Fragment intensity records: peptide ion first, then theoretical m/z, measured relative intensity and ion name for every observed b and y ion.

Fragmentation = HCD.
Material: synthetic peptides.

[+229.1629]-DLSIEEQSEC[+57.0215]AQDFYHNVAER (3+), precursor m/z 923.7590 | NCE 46
175.119 330 y1
304.162 40 y2
345.197 569 b1
363.188 20 y6^2+
375.199 120 y3
458.281 370 b2
474.267 100 y4
545.313 999 b3
588.310 190 y5
658.397 470 b4
725.369 110 y6
787.440 460 b5
916.482 160 b6
1035.501 80 y8
1044.541 60 b7
1150.528 20 y9

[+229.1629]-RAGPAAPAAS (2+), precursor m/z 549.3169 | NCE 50
106.050 140 y1
177.087 170 y2
341.714 509 b5^2+
345.177 170 y4
377.232 839 b6^2+
386.271 140 b1
425.758 999 b7^2+
461.277 420 b8^2+
514.330 70 b3
611.383 150 b4
682.420 629 b5
753.457 889 b6
850.510 60 b7
921.547 40 b8

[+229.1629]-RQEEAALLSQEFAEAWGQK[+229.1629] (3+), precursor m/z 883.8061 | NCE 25
374.221 53 y4^2+
376.276 210 y1
504.334 158 y2
514.290 158 b7^2+
561.356 946 y3
570.832 210 b8^2+
614.348 105 b9^2+
678.378 158 b10^2+
742.899 683 b11^2+
747.435 683 y4
816.433 526 b12^2+
818.472 421 y5
851.952 579 b13^2+
916.473 894 b14^2+
947.515 263 y6
951.992 999 b15^2+
1018.552 210 y7
1027.573 53 b7
1045.031 368 b16^2+
1073.542 105 b17^2+
1137.571 105 b18^2+
1140.657 53 b8
1165.620 158 y8
1294.663 53 y9

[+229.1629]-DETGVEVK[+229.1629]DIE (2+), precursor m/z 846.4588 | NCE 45
148.060 20 y1
345.197 999 b1
474.240 470 b2
575.287 220 b3
632.309 559 b4
658.877 30 b8^2+
716.390 110 b9^2+
731.377 340 b5
733.429 100 y4
860.420 460 b6
959.488 90 b7
961.540 30 y6

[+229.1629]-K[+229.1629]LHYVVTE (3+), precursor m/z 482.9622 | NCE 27
148.060 210 y1
249.108 460 y2
348.177 40 y3
419.289 260 b3^2+
500.821 490 b4^2+
550.355 999 b5^2+
599.889 939 b6^2+
650.413 140 b7^2+

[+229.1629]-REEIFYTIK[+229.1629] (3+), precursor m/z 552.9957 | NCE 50
193.639 200 b1^2+
258.161 250 b2^2+
322.682 999 b3^2+
376.276 779 y1
379.224 130 b4^2+
386.271 150 b1
452.758 100 b5^2+
489.360 290 y2
515.314 100 b2
534.290 40 b6^2+
590.407 220 y3
644.357 420 b3
753.471 60 y4
757.441 120 b4
904.509 70 b5

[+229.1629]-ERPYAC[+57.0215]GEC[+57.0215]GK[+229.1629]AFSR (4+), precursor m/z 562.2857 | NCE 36
175.119 820 y1
258.161 392 b2^2+
262.151 71 y2
359.213 107 b1
409.219 107 y3
423.737 71 b5^2+
447.772 178 y6^2+
467.559 71 y10^3+
480.257 143 y4
503.753 107 b6^2+
515.314 71 b2
527.787 571 y7^2+
532.263 178 b7^2+
589.629 571 b11^3+
592.308 178 y8^2+
596.785 428 b8^2+
613.308 856 b12^3+
620.819 856 y9^2+
629.977 107 y14^3+
662.331 571 b13^3+
676.800 71 b9^2+
691.341 785 b14^3+
700.834 999 y10^2+
736.353 642 y11^2+
817.884 178 y12^2+
866.411 392 y13^2+

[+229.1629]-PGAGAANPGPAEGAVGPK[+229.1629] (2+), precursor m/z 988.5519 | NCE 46
327.223 20 b1
376.276 480 y1
384.244 509 b2
455.282 509 b3
473.328 639 y2
512.303 929 b4
530.350 949 y3
583.340 999 b5
629.418 240 y4
654.377 519 b6
700.456 70 y5
757.477 140 y6
768.420 819 b7
865.473 40 b8
886.520 40 y7
922.494 100 b9
1054.609 30 y9
1208.684 40 y11

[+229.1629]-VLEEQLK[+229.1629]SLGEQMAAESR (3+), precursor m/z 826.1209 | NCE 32
262.151 999 y2
329.239 500 b1
693.424 500 b8^2+
749.966 500 b9^2+
1108.106 500 b16^2+

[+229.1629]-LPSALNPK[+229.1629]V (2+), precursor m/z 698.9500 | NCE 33
343.254 999 b1
440.307 20 b2
475.344 10 y2
527.339 30 b3
527.827 130 y8^2+
572.397 430 y3
598.376 60 b4
640.411 150 b8^2+
686.440 150 y4
711.460 70 b5
799.524 60 y5
825.503 140 b6
870.561 30 y6
957.593 30 y7
1054.646 629 y8